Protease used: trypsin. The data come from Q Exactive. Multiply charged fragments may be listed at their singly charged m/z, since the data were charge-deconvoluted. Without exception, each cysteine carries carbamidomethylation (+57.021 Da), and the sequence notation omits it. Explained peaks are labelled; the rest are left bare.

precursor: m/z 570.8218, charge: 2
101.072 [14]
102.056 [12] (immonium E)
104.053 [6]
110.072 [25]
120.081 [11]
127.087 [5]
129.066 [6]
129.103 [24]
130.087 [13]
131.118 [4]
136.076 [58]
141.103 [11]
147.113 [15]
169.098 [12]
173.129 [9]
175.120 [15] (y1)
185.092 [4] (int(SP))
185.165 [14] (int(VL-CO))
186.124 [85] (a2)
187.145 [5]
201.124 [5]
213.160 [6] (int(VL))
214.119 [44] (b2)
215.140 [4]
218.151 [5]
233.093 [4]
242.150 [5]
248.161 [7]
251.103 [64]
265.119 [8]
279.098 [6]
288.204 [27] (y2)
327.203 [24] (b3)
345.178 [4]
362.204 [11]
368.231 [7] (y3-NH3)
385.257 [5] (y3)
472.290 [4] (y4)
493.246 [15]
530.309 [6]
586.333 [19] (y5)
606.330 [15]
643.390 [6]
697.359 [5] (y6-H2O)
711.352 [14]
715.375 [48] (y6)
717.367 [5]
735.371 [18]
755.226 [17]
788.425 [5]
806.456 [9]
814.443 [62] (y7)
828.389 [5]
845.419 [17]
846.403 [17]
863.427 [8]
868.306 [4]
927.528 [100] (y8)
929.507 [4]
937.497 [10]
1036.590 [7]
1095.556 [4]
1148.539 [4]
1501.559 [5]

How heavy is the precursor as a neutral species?
1139.629 Da, found by subtracting 1.00728 from the m/z and multiplying the difference by 2.

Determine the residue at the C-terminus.
It is arginine (R).

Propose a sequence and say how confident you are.
  NVLVENSPIR [99%]

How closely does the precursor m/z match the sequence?
The error is -0.7 ppm relative to the theoretical m/z of 570.8222.

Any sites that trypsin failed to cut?
The peptide contains none.